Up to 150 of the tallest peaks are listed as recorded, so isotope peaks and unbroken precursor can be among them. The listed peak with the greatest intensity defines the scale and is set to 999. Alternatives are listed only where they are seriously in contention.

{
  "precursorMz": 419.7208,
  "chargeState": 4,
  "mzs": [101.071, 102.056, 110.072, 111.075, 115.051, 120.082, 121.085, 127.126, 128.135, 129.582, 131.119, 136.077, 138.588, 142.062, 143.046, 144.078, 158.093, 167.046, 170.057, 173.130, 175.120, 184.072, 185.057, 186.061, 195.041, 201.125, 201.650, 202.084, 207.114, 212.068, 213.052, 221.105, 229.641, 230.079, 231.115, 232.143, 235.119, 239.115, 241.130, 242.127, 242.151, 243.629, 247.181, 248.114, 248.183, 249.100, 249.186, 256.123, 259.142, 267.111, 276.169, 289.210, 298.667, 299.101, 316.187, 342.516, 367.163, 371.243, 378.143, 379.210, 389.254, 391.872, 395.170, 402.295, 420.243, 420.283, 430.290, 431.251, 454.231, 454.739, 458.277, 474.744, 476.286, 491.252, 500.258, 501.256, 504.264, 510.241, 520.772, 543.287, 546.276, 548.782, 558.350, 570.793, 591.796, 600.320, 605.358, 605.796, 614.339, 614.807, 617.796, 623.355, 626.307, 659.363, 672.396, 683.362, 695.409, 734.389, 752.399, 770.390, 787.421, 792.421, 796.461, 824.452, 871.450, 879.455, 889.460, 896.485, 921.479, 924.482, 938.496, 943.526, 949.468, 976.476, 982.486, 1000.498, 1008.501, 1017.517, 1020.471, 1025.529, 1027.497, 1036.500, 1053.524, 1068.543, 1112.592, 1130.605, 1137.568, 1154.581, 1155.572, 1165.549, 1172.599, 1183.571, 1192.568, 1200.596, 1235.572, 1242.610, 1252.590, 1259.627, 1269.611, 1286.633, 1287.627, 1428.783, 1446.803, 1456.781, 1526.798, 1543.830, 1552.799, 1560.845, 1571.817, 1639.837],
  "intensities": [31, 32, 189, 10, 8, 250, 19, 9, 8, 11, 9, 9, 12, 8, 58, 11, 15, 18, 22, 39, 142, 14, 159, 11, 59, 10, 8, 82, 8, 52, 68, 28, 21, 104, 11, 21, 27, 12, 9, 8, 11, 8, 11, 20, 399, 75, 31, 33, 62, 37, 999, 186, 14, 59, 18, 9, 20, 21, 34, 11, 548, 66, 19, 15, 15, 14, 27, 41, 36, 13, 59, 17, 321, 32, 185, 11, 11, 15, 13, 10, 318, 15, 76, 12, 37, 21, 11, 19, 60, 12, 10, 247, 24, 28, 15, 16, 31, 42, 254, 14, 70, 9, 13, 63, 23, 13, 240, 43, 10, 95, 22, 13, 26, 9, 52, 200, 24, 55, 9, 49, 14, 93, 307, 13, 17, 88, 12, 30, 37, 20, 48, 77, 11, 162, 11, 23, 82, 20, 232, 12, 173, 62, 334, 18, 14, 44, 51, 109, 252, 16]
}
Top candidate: (tmt)-DNSIQHEFSLTR, probability 0.99
Chemical formula: C69[13C]4H115N20[15N]O24
Error: +0.7 ppm
Explained intensity: 64%
Bonds covered: 9 of 11
Protein's organism: Mus musculus
Order not shown by the fragments: D1-S3
Explained peaks: y1 175.120, y2 276.169, y2^2 138.588, y3 389.254, y4 476.286, y5 623.355, y6 752.399, y7 889.460, y8 1017.517, y9 1130.605, b3 546.276, b4 659.363, b5 787.421, b6 924.482, b7 1053.524, b8 1200.596, b9 1287.627, y1-NH3 158.093, y2-NH3 259.142, y3-H2O 371.243, y4-H2O 458.277, y4-H2O^2 229.641, y6-H2O 734.389, y7-H2O 871.450, y8-NH3 1000.498, y8-H2O^2 500.258, y9-H2O 1112.592, y10-H2O^2 600.320, b5-NH3 770.390, b6-NH3^2 454.231, b7-NH3 1036.500, b8-NH3 1183.571, b8-H2O^2 591.796, b9-H2O 1269.611, a2 431.251, a6 896.485, a7 1025.529, a8 1172.599, a9 1259.627, SI-CO internal 173.130, NS-H2O internal 184.072, SI internal 201.125, NS internal 202.084, HE-CO internal 239.115, IQ internal 242.151, HE-H2O internal 249.100, HE internal 267.111, IQH internal 379.210, QHE internal 395.170, immonium Q 101.071, immonium E 102.056, immonium H 110.072, immonium F 120.082, reporter ion 127.126, reporter ion 128.135, immonium H 13C 111.075, immonium F 13C 121.085

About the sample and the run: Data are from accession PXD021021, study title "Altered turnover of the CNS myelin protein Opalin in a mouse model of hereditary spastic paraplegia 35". Derived from Mus musculus. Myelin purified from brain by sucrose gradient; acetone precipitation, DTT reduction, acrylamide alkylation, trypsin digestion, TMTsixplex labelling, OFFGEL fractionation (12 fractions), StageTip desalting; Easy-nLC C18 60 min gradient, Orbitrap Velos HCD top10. The proteins had been digested by trypsin. Instrument = LTQ Orbitrap Velos. Multiply charged fragments may be listed at their singly charged m/z, since the data were charge-deconvoluted.